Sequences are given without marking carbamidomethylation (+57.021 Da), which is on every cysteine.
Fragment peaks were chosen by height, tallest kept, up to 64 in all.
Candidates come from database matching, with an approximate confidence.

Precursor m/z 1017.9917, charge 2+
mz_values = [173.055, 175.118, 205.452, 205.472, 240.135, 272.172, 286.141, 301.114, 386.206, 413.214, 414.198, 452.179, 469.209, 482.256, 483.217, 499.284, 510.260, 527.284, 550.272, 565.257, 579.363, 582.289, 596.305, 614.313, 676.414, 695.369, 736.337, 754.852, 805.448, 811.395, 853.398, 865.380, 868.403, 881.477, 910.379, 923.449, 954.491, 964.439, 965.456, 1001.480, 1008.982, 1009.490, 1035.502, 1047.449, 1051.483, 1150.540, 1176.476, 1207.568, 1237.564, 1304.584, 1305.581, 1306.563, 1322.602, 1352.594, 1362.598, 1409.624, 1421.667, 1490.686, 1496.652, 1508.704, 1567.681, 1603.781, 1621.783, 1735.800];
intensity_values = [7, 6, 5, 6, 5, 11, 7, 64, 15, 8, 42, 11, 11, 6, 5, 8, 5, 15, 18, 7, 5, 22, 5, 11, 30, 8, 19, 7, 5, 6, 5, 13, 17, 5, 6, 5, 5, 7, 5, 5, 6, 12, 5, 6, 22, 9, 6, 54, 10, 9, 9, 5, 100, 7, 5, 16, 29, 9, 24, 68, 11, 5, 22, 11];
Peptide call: GDQLLSVN[Deamidated]GVSVEGEHHEK
Match confidence: 99%
Mods: deamidation on N8; Molecular formula: C85H135N25O33; Mass error: +1.7 ppm; Intensity explained: 69%; Bond coverage: 13 of 18; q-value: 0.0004; Neutral mass: 2033.969 Da
Fragment assignments: 1322.602 is y(12), 1508.704 is y(14), 301.114 is b(3), 1207.568 is y(11), 414.198 is b(4), 1421.667 is y(13), 1621.783 is y(15), 1051.483 is y(9), 736.337 is y(6), 550.272 is y(4), 868.403 is b(9)-NH3, 386.206 is a(4), 527.284 is b(5), 865.380 is y(7), 1009.490 is precursor-H2O++ iso1, 614.313 is b(6), 1305.581 is y(12)-NH3, 1150.540 is y(10), 1304.584 is y(12)-H2O, 1490.686 is y(14)-H2O, 413.214 is y(3), 695.369 is b(7)-H2O, 499.284 is a(5), 173.055 is b(2), 754.852 is y(14)++, 286.141 is internal VEG, 1008.982 is precursor-H2O++, 811.395 is y(15)++, 596.305 is b(6)-H2O, 510.260 is b(5)-NH3, 1603.781 is y(15)-H2O, 923.449 is y(17)-NH3++

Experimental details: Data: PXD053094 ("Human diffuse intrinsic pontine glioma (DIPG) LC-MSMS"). Biological source: Homo sapiens. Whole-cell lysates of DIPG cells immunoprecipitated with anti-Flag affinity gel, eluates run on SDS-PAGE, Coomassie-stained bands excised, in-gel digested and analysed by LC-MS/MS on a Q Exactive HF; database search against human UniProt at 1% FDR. Conditions of this sample: material: anti-Flag immunoprecipitate from whole-cell lysate; extract: Flag affinity pull-down, SDS-PAGE gel bands. Protease: trypsin. The instrument was Q Exactive HF, and the fragmentation method was HCD.